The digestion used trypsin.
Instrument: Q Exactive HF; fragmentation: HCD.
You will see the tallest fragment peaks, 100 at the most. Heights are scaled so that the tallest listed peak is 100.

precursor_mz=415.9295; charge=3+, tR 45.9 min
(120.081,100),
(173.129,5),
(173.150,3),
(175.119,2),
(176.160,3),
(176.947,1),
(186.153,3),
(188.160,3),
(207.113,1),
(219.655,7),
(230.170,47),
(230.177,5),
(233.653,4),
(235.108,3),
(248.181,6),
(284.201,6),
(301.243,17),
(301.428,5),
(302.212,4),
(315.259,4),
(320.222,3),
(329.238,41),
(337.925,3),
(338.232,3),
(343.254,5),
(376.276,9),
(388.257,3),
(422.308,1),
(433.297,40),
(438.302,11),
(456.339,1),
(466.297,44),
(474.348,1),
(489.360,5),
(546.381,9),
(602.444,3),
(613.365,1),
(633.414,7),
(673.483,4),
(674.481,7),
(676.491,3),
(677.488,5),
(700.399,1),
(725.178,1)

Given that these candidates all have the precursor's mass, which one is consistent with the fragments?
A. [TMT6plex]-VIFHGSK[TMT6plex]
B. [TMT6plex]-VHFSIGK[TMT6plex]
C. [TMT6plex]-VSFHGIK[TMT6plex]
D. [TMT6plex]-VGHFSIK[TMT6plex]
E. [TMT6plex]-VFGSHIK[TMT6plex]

B fits best. Matched b and y ions by option: 2 for A, 9 for B, 5 for C, 3 for D and 3 for E.

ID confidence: almost certain, 99%
Fragment ions: Imm-F 120.081, internal FS-CO 207.113, tag ion 230.170, b2++ 233.653, internal FS 235.108, a1+ 301.243, b1+ 329.238, y1+ 376.276, y2+ 433.297, a2+ 438.302, b2+ 466.297, y3+ 546.381, b3+ 613.365, y4+ 633.414, b4+ 700.399